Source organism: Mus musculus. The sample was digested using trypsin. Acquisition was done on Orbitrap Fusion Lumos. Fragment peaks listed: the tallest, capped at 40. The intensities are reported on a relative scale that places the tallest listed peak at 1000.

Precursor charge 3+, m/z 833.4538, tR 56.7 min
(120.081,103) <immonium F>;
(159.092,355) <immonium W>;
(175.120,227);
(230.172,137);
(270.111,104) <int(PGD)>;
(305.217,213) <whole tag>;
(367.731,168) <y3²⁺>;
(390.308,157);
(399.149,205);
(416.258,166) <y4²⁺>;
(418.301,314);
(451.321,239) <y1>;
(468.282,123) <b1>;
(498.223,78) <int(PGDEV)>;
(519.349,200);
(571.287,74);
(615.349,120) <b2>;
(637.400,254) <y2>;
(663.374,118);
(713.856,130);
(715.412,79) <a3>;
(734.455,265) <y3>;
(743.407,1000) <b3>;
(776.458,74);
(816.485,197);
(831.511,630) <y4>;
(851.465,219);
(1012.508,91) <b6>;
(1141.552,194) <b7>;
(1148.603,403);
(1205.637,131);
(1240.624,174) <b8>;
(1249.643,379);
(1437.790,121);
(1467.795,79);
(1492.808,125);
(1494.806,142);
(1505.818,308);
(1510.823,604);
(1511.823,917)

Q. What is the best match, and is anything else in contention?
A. {"[TMTpro]-YFQPGDEVWAAVPPWK[TMTpro]": "99%"}